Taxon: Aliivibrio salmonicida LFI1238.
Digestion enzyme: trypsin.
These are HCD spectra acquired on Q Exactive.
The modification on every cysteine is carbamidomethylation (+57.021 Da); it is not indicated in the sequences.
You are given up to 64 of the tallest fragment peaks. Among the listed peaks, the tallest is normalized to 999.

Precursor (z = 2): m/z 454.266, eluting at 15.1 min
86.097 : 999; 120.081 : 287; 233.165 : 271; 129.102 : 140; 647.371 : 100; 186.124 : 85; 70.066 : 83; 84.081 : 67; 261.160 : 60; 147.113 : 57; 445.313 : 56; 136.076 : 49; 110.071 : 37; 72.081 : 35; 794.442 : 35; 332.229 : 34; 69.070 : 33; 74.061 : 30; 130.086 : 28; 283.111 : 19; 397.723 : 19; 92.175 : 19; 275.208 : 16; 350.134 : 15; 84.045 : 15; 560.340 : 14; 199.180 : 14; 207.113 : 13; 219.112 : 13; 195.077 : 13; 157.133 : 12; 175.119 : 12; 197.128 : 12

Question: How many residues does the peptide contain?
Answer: Its length is 8 residues.

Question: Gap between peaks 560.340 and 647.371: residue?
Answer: They sit 87.031 apart, and that matches serine (S) (residue mass 87.032).

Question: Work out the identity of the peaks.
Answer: 147.113 [y1] | 275.208 [y2] | 332.229 [y3] | 445.313 [y4] | 560.340 [y5] | 647.371 [y6] | 794.442 [y7] | 397.723 [y7++] | 261.160 [b2] | 129.102 [y1-H2O] | 130.086 [y1-NH3] | 233.165 [a2] | 186.124 [internal GK] | 350.134 [internal FSD] | 84.081 [K-NH3 immonium] | 86.097 [L/I immonium] | 120.081 [F immonium]

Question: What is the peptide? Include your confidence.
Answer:
1. IFSDIGKK: 99%